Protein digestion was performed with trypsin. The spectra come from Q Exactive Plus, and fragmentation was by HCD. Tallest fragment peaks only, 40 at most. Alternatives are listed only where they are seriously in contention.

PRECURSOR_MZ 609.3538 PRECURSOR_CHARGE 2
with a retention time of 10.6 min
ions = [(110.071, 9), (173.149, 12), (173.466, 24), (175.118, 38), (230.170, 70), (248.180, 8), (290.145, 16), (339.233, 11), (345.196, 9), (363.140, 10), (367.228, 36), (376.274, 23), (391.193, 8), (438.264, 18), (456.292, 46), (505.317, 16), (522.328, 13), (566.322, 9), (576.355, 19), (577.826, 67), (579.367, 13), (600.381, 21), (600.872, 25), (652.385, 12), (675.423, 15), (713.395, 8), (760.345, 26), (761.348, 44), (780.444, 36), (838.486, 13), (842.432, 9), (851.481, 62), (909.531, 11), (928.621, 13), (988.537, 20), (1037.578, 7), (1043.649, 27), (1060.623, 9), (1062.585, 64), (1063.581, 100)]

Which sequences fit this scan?
(tmt)-HAGAFEK(tmt)
Probability: 0.99
Other candidates: -

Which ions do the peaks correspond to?
376.274 y1+; 505.317 y2+; 652.385 y3+; 780.444 y5+; 851.481 y6+; 367.228 b1+; 438.264 b2+; 566.322 b4+; 713.395 b5+; 842.432 b6+; 339.233 a1+; 110.071 imm H; 230.170 intact tag

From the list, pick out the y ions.
y1, y2, y3, y5 and y6.

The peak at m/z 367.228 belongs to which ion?
m/z 367.228 is identified as b1+, representing the first residue (H), charge 1+.

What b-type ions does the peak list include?
b1, b2, b4, b5 and b6.

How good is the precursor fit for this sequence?
The error is -3.2 ppm relative to the theoretical m/z of 609.3558.